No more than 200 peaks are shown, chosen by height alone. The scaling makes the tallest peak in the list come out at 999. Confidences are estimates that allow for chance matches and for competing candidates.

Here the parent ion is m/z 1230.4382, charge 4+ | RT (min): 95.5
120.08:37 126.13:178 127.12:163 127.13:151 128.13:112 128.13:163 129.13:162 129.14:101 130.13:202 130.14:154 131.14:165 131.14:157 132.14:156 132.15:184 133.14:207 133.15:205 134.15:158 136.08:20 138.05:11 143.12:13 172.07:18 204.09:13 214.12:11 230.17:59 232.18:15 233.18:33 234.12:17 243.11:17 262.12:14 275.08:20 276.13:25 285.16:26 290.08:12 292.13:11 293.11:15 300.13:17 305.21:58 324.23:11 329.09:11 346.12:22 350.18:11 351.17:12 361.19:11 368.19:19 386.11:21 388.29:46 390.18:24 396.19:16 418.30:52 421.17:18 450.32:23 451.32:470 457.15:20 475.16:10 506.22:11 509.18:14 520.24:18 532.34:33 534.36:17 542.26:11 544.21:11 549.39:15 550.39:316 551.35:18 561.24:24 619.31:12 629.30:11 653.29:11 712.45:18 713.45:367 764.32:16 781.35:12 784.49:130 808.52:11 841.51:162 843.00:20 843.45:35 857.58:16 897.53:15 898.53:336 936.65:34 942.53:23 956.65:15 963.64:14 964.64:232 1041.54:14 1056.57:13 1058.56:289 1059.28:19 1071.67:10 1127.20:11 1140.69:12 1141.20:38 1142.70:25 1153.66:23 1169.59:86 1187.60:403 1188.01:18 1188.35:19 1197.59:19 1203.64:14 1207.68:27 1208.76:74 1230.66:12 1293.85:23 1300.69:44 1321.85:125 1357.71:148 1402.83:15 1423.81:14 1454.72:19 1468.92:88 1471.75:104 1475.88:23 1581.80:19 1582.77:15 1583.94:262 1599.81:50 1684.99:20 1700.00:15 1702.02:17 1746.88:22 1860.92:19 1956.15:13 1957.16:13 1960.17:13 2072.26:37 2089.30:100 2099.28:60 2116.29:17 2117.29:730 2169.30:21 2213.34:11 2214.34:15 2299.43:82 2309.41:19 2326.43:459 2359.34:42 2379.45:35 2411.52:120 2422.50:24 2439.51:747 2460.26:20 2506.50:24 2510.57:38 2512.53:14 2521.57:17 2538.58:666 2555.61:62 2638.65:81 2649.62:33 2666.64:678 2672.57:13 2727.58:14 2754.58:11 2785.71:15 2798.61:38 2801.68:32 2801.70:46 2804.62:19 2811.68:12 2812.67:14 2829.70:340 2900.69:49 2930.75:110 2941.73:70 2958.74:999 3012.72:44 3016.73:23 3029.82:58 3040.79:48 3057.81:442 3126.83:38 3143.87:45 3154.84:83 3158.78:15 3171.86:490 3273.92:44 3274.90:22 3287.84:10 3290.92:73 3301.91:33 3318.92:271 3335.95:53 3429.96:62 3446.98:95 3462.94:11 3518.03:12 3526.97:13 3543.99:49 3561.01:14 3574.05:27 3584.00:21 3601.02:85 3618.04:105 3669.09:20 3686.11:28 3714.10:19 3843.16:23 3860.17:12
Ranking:
- (+304.21)-LNK(+304.21)PFLFDTK(+304.21)PLIVQYEVNFQNGIEC(+57.02)GGAYVK(+304.21) | 99%
Modified residues: a TMTpro tag on the N-terminus, a TMTpro tag on K3, a TMTpro tag on K10, carbamidomethylation on C26 and a TMTpro tag on K32
Explained intensity: 52%
Backbone bonds with an ion: 23 of 31
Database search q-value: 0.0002
Protein match: Calnexin (Canx, P35565)
Protein's organism: Rattus norvegicus
Fragment annotation: 2117.29: b10 | 451.32: y1 | 1187.60: y8 | 713.45: y3 | 898.53: y6 | 550.39: y2 | 1058.56: y7 | 1583.94: b8 | 964.64: b3 | 133.14: reporter | 133.15: reporter | 130.13: reporter | 132.15: reporter | 126.13: reporter | 131.14: reporter | 128.13: reporter | 127.12: reporter | 841.51: y5 | 129.13: reporter | 134.15: reporter | 131.14: reporter | 132.14: reporter | 130.14: reporter | 127.13: reporter | 1357.71: y10 | 784.49: y4 | 1321.85: b6 | 128.13: reporter | 1471.75: y11 | 129.14: reporter | 2089.30: a10 | 1468.92: b7 | 1169.59: y8-H2O | 3601.02: b23-H2O | 3154.84: b19-H2O | 1208.76: b5 | 2941.73: b17-H2O | 3429.96: b21-H2O | 2099.28: b10-H2O | 305.21: cleaved tag | 418.30: b1 | 1599.81: y12 | 3543.99: b22-H2O | 3040.79: b18-H2O | 1300.69: y9 | 120.08: immonium F | 936.65: a3 | 2649.62: b15-H2O | 532.34: b2 | 3301.91: b20-H2O | 285.16: int. NGI | 276.13: int. FQ | 2422.50: b13-H2O | 390.18: int. NFQ | 3843.16: b25-H2O | 1293.85: a6 | 346.12: int. C(+57.02)GGA | 1746.88: y13 | 275.08: int. C(+57.02)GG | 843.00: b9++ | 1684.99: b9 | 136.08: immonium Y | 1581.80: y12-H2O | 3714.10: b24-H2O | 1454.72: y11-NH3 | 1860.92: y14 | 1188.35: b22+++ iso1 | 2309.41: b12-H2O | 421.17: int. QYE | 520.24: int. VQYE | 551.35: int. PLIVQ | 172.07: int. NG | 1188.01: b22+++ | 234.12: int. NF-CO | 300.13: int. QNG | 2521.57: b14-H2O | 534.36: int. TK(+304.21) | 243.11: int. QN | 293.11: int. YE | 1041.54: y7-NH3 | 262.12: int. NF | 290.08: int. EC(+57.02) | 324.23: int. PLI | 214.12: int. VN | 506.22: int. YEVN | 361.19: int. VNF | 292.13: int. QY

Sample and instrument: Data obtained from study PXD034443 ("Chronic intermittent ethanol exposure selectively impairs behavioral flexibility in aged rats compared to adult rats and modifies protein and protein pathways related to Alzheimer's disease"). In terms of species, the sample is from Rattus norvegicus. Recorded for this sample: material: hippocampus; time: young adult (8 weeks old at start); tmt mix: ethanol gavage and water gavage rats; fraction: 21. Enzyme used for proteolysis: trypsin. Acquired on Q Exactive HF.